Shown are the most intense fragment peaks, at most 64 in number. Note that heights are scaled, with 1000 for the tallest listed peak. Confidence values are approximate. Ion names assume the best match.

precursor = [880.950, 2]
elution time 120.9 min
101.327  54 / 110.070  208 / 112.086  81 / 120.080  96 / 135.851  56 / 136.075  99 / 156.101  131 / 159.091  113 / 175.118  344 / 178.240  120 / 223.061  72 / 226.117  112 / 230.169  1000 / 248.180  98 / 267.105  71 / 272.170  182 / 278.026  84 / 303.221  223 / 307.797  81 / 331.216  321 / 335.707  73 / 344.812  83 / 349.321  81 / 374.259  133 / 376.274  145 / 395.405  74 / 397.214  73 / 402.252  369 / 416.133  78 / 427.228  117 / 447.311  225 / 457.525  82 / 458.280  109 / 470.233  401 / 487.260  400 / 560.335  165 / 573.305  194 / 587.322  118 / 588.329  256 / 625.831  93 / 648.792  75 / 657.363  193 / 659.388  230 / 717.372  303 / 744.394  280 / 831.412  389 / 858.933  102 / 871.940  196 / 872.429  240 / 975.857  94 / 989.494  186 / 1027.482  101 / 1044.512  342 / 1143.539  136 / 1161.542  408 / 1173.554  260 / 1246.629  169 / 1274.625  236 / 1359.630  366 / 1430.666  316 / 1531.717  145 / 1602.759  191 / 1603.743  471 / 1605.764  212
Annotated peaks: 112.086 [Imm-R-NH3], 159.091 [Imm-W], 175.118 [y1+], 226.117 [internal PGA], 230.169 [intact tag], 303.221 [a1+], 331.216 [b1+], 374.259 [a2+], 402.252 [b2+], 470.233 [y5-NH3+], 487.260 [y5+], 560.335 [a3+], 588.329 [b3+], 657.363 [y7+], 717.372 [b4+], 744.394 [y8+], 831.412 [b5+], 871.940 [p-H2O++], 872.429 [p-NH3++], 1027.482 [y10-NH3+], 1044.512 [y10+], 1143.539 [b8-H2O+], 1161.542 [b8+], 1173.554 [y11+], 1246.629 [a9+], 1274.625 [b9+], 1359.630 [y12+], 1430.666 [y13+]
Interpretation: (+229.16)-TAWENWSGLPGASR, high
Calculated monoisotopic mass: 1759.8845 Da | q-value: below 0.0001 | Source protein: Aldehyde dehydrogenase domain-containing protein (ALDH16A1, A0ABI7Z6V8) | Neutral mass: 1759.885 Da | Stretches of unproven order: P10-S13

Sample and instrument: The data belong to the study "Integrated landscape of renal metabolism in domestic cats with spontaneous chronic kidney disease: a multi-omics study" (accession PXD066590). The sample is from Felis catus. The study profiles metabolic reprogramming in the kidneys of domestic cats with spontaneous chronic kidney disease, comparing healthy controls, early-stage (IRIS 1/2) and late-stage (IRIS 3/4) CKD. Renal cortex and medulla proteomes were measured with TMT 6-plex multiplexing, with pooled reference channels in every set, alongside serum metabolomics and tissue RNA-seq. Sample details: material: kidney cortex. Protease for the digest: trypsin. The mass spectrometer used for acquisition was Orbitrap Fusion Lumos.